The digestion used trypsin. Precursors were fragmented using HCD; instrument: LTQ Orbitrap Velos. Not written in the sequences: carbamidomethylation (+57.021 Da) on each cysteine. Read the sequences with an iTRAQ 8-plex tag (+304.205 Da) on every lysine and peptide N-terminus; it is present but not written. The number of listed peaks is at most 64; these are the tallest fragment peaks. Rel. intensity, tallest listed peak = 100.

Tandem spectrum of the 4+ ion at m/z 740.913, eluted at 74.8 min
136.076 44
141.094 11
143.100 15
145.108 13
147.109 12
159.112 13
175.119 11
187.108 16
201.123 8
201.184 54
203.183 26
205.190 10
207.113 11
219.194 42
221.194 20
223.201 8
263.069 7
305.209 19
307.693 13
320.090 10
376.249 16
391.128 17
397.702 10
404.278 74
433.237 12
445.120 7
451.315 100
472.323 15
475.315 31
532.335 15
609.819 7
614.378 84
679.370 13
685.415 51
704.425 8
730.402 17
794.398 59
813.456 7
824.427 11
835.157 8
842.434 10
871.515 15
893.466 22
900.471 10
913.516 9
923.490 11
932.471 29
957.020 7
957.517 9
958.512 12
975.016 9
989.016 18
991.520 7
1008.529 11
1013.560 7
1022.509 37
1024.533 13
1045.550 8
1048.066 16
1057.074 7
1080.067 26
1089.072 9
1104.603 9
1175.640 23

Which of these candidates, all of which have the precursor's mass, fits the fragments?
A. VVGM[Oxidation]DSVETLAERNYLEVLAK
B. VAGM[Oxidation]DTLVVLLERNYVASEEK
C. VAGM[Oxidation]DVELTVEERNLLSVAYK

Selected: C, VAGM[Oxidation]DVELTVEERNLLSVAYK.

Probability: 0.99
Peak labels:
Imm-Y 136.076
internal-SV-28 159.112
internal-SV 187.108
internal-TV 201.123
internal-M[Oxidation]D 263.069
intact tag 305.209
y2^2 307.693
internal-GM[Oxidation]D 320.090
internal-AGM[Oxidation]D 391.128
b1 404.278
y1 451.315
b2 475.315
b3 532.335
y2 614.378
b4 679.370
y3 685.415
b5-64 730.402
b5 794.398
y11^2 813.456
y5 871.515
b6 893.466
y13^2 913.516
b14^2 932.471
b7-64 958.512
b15^2 989.016
b7 1022.509
b16^2 1045.550
b17-18^2 1080.067
b17^2 1089.072